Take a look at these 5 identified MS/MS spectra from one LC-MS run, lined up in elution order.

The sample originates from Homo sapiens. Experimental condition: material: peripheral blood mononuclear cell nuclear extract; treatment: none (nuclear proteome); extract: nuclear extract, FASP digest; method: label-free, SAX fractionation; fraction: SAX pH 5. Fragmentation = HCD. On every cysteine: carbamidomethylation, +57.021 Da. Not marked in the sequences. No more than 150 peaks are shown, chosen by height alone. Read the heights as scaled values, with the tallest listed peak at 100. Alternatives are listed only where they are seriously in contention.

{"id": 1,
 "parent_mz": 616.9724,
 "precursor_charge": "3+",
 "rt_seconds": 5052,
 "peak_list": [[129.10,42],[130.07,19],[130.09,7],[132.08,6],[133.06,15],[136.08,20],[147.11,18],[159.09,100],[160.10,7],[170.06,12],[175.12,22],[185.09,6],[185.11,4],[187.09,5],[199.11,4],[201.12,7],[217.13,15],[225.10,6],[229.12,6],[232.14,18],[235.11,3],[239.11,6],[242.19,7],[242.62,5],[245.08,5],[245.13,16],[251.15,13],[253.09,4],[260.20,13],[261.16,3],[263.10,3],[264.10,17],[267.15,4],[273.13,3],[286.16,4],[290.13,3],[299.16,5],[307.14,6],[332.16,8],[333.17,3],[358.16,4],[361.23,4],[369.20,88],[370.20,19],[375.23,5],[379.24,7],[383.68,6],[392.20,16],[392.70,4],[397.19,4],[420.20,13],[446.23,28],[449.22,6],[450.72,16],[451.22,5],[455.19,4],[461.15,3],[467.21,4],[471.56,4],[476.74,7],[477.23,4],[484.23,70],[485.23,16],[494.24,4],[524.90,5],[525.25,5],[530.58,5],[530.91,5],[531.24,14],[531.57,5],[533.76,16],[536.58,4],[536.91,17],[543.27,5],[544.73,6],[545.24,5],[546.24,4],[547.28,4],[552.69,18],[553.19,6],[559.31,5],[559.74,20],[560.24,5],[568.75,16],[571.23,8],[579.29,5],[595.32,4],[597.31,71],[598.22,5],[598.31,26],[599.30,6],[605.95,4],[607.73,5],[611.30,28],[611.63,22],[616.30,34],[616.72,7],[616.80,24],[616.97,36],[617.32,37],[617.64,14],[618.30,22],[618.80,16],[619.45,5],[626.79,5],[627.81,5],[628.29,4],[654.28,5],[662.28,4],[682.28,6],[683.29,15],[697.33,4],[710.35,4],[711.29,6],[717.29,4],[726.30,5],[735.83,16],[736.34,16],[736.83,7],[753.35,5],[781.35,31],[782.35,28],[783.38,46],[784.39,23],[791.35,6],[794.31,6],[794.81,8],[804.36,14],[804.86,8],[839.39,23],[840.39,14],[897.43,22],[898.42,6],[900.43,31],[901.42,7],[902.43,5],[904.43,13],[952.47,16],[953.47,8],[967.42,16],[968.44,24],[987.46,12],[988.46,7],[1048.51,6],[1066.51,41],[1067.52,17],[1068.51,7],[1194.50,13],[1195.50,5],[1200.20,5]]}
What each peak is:
* 175.12 = y1 +R
* 232.14 = y2 +G
* 369.20 = y3 +H
* 185.11 = y3²⁺
* 484.23 = y4 +D
* 242.62 = y4²⁺
* 597.31 = y5 +L
* 299.16 = y5²⁺
* 783.38 = y6 +W
* 392.20 = y6²⁺
* 897.43 = y7 +N
* 449.22 = y7²⁺
* 735.83 = y12²⁺
* 804.36 = y13²⁺ +H
* 536.58 = y13³⁺
* 242.19 = b2 +KL
* 379.24 = b3 +H
* 595.32 = b5 +TD
* 710.35 = b6 +D
* 839.39 = b7 +E
* 420.20 = b7²⁺
* 952.47 = b8 +L
* 476.74 = b8²⁺
* 1066.51 = b9 +N
* 533.76 = b9²⁺
* 626.79 = b10²⁺ +W
* 579.29 = y5-H2O
* 383.68 = y6-NH3²⁺
* 361.23 = b3-H2O
* 1048.51 = b9-H2O
* 525.25 = b9-NH3²⁺
* 611.30 = p-NH3³⁺
* 616.97 = p³⁺
* 201.12 = LD-CO internal
* 225.10 = DH-CO internal
* 229.12 = LD internal
* 239.11 = HT internal
* 245.08 = DE internal
* 251.15 = LH internal
* 253.09 = DH internal
* 461.15 = TDDE internal
* 159.09 = immonium W
* 160.10 = immonium W+i
* 370.20 = y3+i
* 392.70 = y6²⁺+i
* 485.23 = y4+i
* 598.31 = y5+i
* 736.34 = y12²⁺+i
* 784.39 = y6+i
* 804.86 = y13²⁺+i
* 840.39 = b7+i
* 953.47 = b8+i
* 1067.52 = b9+i
Plausible peptides:
#1 KLHTDDELNWLDHGR: very high, 99%
Modifications: none; Elemental formula: C80H121N25O26; Precursor error: +2.1 ppm; Cleavages seen: 12 of 14
Probable second peptide in the scan: FPSPEDIPSDK, charge 2, m/z 616.30; its peaks: y1 147.11, b2 245.13, b3 332.16, y4 446.23, y5 559.31, y8 900.43, y9 987.46

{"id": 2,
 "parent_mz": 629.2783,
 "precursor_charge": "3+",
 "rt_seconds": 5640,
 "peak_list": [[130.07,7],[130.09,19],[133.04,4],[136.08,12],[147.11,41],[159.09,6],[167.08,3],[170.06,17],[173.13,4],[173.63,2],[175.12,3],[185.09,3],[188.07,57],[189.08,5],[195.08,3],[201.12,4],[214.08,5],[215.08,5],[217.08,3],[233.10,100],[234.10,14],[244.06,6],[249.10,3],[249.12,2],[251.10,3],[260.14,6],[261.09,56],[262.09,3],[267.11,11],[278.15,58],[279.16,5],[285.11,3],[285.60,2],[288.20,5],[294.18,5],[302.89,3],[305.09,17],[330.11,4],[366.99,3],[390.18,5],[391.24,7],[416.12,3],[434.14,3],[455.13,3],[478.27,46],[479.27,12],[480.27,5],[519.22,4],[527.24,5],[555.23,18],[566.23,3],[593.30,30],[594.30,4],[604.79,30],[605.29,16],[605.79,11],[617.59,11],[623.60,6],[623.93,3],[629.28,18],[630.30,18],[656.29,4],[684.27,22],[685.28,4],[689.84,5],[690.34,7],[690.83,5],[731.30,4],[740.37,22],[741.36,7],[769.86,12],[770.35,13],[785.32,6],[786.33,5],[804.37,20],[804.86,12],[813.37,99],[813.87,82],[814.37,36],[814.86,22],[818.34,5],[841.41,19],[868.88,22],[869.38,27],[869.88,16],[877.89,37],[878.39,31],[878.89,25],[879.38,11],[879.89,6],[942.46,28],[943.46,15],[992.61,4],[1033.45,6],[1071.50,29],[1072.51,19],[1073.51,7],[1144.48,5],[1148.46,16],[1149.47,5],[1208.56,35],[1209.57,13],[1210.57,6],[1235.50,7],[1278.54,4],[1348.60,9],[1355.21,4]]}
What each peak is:
* 147.11 = y1 +K
* 278.15 = y2 +M
* 391.24 = y3 +I
* 478.27 = y4 +S
* 593.30 = y5 +N[+0.9840]
* 841.41 = y7 +TF
* 942.46 = y8 +T
* 1071.50 = y9 +E
* 1208.56 = y10 +H
* 604.79 = y10²⁺
* 689.84 = y12²⁺ +GI
* 769.86 = y13²⁺ +C
* 813.37 = y14²⁺ +S
* 877.89 = y15²⁺ +E
* 261.09 = b2 +ME
* 130.09 = y1-NH3
* 260.14 = y2-H2O
* 804.37 = y14-H2O²⁺
* 804.86 = y14-NH3²⁺
* 868.88 = y15-H2O²⁺
* 869.38 = y15-NH3²⁺
* 330.11 = b3-H2O
* 233.10 = a2
* 623.60 = p-NH3³⁺
* 629.28 = p³⁺
* 173.13 = SI-CO internal
* 201.12 = SI internal
* 217.08 = ES internal
* 249.10 = HE-H2O internal
* 249.12 = TF internal
* 267.11 = HE internal
* 305.09 = SCG internal
* 133.04 = immonium C(cam)
* 234.10 = a2+i
* 262.09 = b2+i
* 279.16 = y2+i
* 479.27 = y4+i
* 480.27 = y4+2i
* 594.30 = y5+i
* 605.29 = y10²⁺+i
* 605.79 = y10²⁺+2i
* 623.93 = p-NH3³⁺+i
* 690.34 = y12²⁺+i
* 770.35 = y13²⁺+i
* 813.87 = y14²⁺+i
* 814.37 = y14²⁺+2i
* 814.86 = y14²⁺+3i
* 869.88 = y15-NH3²⁺+i
* 878.39 = y15²⁺+i
* 878.89 = y15²⁺+2i
* 943.46 = y8+i
* 1072.51 = y9+i
* 1073.51 = y9+2i
* 1209.57 = y10+i
* 1210.57 = y10+2i
Plausible peptides:
#1 MESCGIHETTFN[+0.9840]SIMK: very high, 99%
Modifications: deamidation on N12; Elemental formula: C78H124N20O28S3; Precursor error: +4.0 ppm; Cleavages seen: 13 of 15

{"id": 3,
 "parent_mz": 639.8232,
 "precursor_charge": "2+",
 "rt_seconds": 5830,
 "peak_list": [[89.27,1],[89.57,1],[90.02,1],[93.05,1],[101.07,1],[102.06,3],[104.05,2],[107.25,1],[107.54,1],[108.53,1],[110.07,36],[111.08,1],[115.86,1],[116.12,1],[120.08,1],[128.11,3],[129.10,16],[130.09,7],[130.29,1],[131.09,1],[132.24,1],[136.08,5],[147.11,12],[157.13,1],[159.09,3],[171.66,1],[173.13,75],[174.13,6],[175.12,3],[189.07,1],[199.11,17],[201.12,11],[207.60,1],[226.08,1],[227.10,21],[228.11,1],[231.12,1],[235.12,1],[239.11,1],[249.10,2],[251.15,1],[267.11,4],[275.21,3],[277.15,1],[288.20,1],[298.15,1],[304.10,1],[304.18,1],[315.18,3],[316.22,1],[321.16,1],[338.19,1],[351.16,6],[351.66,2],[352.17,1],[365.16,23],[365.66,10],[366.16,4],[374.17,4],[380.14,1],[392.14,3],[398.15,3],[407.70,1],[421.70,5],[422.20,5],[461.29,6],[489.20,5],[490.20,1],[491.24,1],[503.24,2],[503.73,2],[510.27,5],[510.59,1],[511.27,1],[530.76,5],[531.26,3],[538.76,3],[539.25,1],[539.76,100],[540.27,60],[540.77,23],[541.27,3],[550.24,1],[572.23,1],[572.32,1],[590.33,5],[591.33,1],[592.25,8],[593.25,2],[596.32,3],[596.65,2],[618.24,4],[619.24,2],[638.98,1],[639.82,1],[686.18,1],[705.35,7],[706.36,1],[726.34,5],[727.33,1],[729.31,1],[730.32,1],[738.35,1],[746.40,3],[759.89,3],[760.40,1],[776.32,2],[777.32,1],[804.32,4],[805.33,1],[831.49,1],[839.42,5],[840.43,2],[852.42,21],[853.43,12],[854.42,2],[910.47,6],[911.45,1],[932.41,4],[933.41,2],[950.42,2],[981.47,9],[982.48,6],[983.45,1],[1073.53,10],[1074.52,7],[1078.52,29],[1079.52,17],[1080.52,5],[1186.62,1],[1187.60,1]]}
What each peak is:
* 147.11 = y1 +K
* 275.21 = y2 +K
* 461.29 = y3 +W
* 590.33 = y4 +E
* 705.35 = y5 +D
* 852.42 = y6 +F
* 981.47 = y7 +E
* 1078.52 = y8 +P
* 539.76 = y8²⁺
* 201.12 = b2 +SI
* 129.10 = y1-H2O
* 130.09 = y1-NH3
* 572.32 = y4-H2O
* 530.76 = y8-H2O²⁺
* 173.13 = a2
* 639.82 = p²⁺
* 199.11 = PE-CO internal
* 227.10 = PE internal
* 315.18 = WK internal
* 374.17 = PEF internal
* 392.14 = EFD internal
* 489.20 = PEFD internal
* 618.24 = PEFDE internal
* 804.32 = PEFDEW internal
* 102.06 = immonium E
* 120.08 = immonium F
* 159.09 = immonium W
* 131.09 = y1-NH3+i
* 174.13 = a2+i
* 228.11 = PE internal+i
* 490.20 = PEFD internal+i
* 531.26 = y8-H2O²⁺+i
* 540.27 = y8²⁺+i
* 540.77 = y8²⁺+2i
* 541.27 = y8²⁺+3i
* 591.33 = y4+i
* 619.24 = PEFDE internal+i
* 805.33 = PEFDEW internal+i
* 853.43 = y6+i
* 854.42 = y6+2i
* 982.48 = y7+i
* 1079.52 = y8+i
* 1080.52 = y8+2i
Plausible peptides:
#1 SIPEFDEWKK: very high, 99%
Modifications: none; Elemental formula: C60H87N13O18; Precursor error: +2.1 ppm; Cleavages seen: 8 of 9

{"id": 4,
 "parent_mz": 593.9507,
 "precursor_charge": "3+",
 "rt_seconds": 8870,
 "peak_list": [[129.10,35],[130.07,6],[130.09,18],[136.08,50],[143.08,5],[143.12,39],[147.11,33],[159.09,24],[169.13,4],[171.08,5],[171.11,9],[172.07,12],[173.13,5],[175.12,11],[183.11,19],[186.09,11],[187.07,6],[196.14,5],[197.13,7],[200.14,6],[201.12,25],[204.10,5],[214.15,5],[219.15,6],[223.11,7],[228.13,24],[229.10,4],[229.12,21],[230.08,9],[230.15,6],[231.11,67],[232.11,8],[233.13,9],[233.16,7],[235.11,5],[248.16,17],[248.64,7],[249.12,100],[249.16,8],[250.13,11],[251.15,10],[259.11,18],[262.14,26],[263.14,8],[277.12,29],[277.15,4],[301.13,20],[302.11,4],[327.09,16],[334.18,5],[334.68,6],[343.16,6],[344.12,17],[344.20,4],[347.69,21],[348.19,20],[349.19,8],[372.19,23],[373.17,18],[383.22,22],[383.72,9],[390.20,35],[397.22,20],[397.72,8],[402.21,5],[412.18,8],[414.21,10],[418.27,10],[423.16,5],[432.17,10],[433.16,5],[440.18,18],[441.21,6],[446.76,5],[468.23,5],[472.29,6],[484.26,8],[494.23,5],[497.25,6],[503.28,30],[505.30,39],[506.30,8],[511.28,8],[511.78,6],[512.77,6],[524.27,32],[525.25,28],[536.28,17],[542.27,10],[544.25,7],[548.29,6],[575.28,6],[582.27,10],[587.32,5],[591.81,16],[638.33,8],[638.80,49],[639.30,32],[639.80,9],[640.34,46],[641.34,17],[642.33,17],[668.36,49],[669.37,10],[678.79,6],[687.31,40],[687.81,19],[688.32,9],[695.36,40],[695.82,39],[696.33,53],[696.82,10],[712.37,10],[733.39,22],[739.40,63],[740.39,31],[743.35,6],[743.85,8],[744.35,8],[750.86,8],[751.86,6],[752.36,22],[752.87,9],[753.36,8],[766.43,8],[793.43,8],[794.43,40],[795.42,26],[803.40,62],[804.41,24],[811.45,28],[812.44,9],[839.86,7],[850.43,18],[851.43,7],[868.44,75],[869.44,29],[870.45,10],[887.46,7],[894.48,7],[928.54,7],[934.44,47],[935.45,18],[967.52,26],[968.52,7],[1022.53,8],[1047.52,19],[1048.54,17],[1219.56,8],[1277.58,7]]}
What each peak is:
* 147.11 = y1 +K
* 262.14 = y2 +D
* 503.28 = y4 +IQ
* 640.34 = y5 +H
* 803.40 = y6 +Y
* 402.21 = y6²⁺
* 934.44 = y7 +M
* 1047.52 = y8 +L
* 524.27 = y8²⁺
* 638.80 = y11²⁺ +GGD
* 752.36 = y13²⁺ +LN
* 277.12 = b2 +EF
* 390.20 = b3 +L
* 695.82 = b12²⁺
* 129.10 = y1-H2O
* 130.09 = y1-NH3
* 373.17 = y3-NH3
* 743.85 = y13-NH3²⁺
* 259.11 = b2-H2O
* 372.19 = b3-H2O
* 687.31 = b12-NH3²⁺
* 750.86 = b13-H2O²⁺
* 249.12 = a2
* 230.08 = GGD internal
* 343.16 = GGDL internal
* 344.12 = NGGD internal
* 414.21 = YHI internal
* 432.17 = MYH internal
* 494.23 = HIQD internal
* 542.27 = YHIQ internal
* 136.08 = immonium Y
* 250.13 = a2+i
* 263.14 = y2+i
* 639.30 = y11²⁺+i
* 639.80 = y11²⁺+2i
* 687.81 = b12-NH3²⁺+i
* 688.32 = b12-NH3²⁺+2i
* 744.35 = y13-NH3²⁺+i
* 752.87 = y13²⁺+i
* 804.41 = y6+i
* 935.45 = y7+i
Plausible peptides:
#1 EFLNGGDLMYHIQDK: very high, 99%
Modifications: none; Elemental formula: C79H118N20O25S; Precursor error: +0.3 ppm; Cleavages seen: 11 of 14

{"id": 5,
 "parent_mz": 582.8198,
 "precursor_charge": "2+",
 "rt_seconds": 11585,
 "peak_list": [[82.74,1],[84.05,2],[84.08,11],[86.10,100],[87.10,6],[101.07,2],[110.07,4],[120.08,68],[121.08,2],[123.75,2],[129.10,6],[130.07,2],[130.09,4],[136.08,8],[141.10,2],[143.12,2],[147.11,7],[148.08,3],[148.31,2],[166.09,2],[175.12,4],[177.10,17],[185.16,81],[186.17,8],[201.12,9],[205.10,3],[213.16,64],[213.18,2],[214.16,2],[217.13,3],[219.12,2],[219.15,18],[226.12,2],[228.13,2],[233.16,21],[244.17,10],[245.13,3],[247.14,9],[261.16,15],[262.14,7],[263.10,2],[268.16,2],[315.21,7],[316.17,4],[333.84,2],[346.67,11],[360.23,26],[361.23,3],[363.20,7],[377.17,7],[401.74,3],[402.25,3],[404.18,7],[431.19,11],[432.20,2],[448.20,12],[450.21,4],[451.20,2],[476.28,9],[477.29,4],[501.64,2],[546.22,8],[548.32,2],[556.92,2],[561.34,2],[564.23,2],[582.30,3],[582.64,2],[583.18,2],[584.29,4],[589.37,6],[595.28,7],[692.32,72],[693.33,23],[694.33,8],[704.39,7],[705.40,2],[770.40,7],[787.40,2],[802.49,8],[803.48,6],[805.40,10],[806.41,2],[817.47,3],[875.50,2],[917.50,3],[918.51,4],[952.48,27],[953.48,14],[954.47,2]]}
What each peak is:
* 147.11 = y1 +K
* 262.14 = y2 +D
* 377.17 = y3 +D
* 448.20 = y4 +A
* 595.28 = y5 +F
* 692.32 = y6 +P
* 346.67 = y6²⁺
* 805.40 = y7 +L
* 952.48 = y8 +F
* 213.16 = b2 +LV
* 360.23 = b3 +F
* 129.10 = y1-H2O
* 130.09 = y1-NH3
* 787.40 = y7-H2O
* 185.16 = a2
* 217.13 = PF-CO internal
* 219.15 = VF-CO internal
* 233.16 = FL-CO internal
* 245.13 = PF internal
* 247.14 = VF internal
* 261.16 = FL internal
* 316.17 = PFA internal
* 431.19 = PFAD internal
* 546.22 = PFADD internal
* 84.08 = immonium K-NH3
* 86.10 = immonium L/I
* 120.08 = immonium F
* 87.10 = immonium L/I+i
* 121.08 = immonium F+i
* 186.17 = a2+i
* 214.16 = b2+i
* 361.23 = b3+i
* 432.20 = PFAD internal+i
* 693.33 = y6+i
* 694.33 = y6+2i
* 806.41 = y7+i
* 953.48 = y8+i
Plausible peptides:
#1 LVFLPFADDK: very high, 99%
Modifications: none; Elemental formula: C57H85N11O15; Precursor error: +2.0 ppm; Cleavages seen: 8 of 9